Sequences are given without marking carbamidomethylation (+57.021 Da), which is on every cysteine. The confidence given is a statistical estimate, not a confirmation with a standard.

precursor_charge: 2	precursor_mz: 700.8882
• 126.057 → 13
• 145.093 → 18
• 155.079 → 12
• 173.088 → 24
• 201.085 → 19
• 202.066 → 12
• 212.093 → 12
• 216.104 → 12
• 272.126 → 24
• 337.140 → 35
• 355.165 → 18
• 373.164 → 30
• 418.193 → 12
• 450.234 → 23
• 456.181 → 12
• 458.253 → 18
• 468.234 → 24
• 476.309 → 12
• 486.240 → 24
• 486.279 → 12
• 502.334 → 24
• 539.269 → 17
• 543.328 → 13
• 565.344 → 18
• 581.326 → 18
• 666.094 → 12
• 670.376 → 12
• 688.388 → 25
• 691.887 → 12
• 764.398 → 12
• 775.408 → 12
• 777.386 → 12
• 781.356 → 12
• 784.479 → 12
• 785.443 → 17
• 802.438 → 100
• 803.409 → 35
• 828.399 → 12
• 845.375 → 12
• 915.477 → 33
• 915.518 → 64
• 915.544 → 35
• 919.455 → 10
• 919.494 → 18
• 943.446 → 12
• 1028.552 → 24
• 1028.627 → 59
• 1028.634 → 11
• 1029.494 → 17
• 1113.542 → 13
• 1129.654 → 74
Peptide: EAATLLNDALTIR (almost certain)
PTMs: none; Monoisotopic mass: 1399.7671 Da; Explained intensity: 48%; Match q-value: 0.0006; Neutral mass: 1399.762 Da; Residues the ladder does not order: E1-A2, L10-R13
Interpreted peaks: 802.438 [y7], 1129.654 [y10], 915.518 [y8], 1028.627 [y9], 373.164 [b4], 688.388 [y6], 272.126 [b3], 173.088 [a2], 468.234 [b5-H2O], 502.334 [y4], 201.085 [b2], 355.165 [b4-H2O], 581.326 [b6-H2O], 828.399 [b8], 670.376 [y6-H2O], 691.887 [p-H2O²⁺]

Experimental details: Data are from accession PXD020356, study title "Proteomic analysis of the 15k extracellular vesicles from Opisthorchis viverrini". Origin (species): Opisthorchis viverrini. Conditions of this sample: material: extracellular vesicles pelleting at 15,000 g (microvesicles); extract: EV cargo (luminal) proteins. Peptides were produced with trypsin as the protease. Instrument = TripleTOF 6600.